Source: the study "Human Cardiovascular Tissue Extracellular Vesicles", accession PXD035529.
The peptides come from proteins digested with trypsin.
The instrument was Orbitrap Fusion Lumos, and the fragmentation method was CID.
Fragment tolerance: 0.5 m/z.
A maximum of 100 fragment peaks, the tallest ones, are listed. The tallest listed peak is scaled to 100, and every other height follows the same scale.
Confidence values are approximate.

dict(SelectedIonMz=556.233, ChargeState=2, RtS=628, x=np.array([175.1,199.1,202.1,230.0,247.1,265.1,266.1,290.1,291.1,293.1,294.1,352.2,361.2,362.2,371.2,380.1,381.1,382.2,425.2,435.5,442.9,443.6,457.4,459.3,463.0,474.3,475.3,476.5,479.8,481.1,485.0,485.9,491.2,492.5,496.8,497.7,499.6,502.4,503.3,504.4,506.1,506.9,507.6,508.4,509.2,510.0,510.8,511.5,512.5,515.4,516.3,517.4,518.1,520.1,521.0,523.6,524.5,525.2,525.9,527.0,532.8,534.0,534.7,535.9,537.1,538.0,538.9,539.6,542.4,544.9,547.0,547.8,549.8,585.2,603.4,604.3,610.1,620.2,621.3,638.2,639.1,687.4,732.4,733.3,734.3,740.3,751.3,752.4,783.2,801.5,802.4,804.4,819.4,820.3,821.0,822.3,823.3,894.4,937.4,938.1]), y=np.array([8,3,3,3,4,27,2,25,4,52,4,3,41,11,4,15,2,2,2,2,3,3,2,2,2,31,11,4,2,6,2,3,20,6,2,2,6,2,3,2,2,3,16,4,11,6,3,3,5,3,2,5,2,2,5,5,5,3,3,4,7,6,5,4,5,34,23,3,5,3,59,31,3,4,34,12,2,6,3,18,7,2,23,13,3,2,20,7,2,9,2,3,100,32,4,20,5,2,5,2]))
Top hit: M[+31.9898]ESEELADR
Estimated confidence: 90%
PTMs: dioxidation on M1
Share of listed intensity explained: 65%
Ions assigned: 175.1 -> y1; 265.1 -> a2; 290.1 -> y2; 293.1 -> b2; 352.2 -> a3; 361.2 -> y3; 380.1 -> b3; 381.1 -> b3 iso1; 474.3 -> y4; 475.3 -> y4 iso1; 491.2 -> b4-H2O; 509.2 -> b4; 547.0 -> prec-H2O 2+; 603.4 -> y5; 604.3 -> y5 iso1; 620.2 -> b5-H2O; 621.3 -> b5-H2O iso1; 638.2 -> b5; 639.1 -> b5 iso1; 732.4 -> y6; 733.3 -> y6 iso1; 751.3 -> b6; 752.4 -> b6 iso1; 801.5 -> y7-H2O; 804.4 -> b7-H2O; 819.4 -> y7; 820.3 -> y7 iso1; 822.3 -> b7; 823.3 -> b7 iso1; 937.4 -> b8